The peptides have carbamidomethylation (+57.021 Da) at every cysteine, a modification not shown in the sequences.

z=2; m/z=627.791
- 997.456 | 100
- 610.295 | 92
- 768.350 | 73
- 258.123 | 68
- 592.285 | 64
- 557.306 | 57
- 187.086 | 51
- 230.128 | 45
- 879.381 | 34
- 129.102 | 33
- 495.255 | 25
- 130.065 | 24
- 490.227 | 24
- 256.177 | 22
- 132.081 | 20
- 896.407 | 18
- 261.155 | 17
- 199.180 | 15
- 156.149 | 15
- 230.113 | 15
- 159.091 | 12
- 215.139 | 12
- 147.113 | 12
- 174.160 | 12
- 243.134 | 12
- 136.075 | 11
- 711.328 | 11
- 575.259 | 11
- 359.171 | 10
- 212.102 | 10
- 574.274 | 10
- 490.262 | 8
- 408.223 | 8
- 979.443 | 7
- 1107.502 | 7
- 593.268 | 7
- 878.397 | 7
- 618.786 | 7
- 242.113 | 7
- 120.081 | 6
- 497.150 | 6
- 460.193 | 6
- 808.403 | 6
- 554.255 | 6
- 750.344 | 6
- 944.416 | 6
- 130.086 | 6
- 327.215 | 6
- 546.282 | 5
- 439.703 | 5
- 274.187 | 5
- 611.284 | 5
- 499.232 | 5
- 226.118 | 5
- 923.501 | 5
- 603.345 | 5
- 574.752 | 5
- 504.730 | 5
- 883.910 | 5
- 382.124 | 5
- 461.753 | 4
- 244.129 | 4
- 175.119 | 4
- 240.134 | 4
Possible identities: {"AWTQGTDSFNK": 0.99}
Mods: none
Elemental formula: C55H79N15O19
Monoisotopic mass: 1253.5677 Da
Bonds covered: 8 of 10
Measured neutral mass: 1253.567 Da
Fragment matches: {"y9+": 997.456, "y7+": 768.350, "b2+": 258.123, "a2+": 230.128, "y8-NH3+": 879.381, "y1-H2O+": 129.102, "y4+": 495.255, "y9-H2O++": 490.227, "y8+": 896.407, "y2+": 261.155, "internal TQ": 230.113, "imm(W)": 159.091, "y1+": 147.113, "y6+": 711.328, "b3+": 359.171, "internal TQ-H2O": 212.102, "y3+": 408.223, "y9-H2O+": 979.443, "y8-H2O+": 878.397, "p-H2O++": 618.786, "imm(F)": 120.081, "y7-H2O+": 750.344, "y1-NH3+": 130.086, "y8-H2O++": 439.703, "y9++": 499.232, "y2-NH3+": 244.129}

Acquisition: The sample was taken from Candida albicans. Digestion: trypsin. Tandem mass spectra were obtained on Q Exactive HF.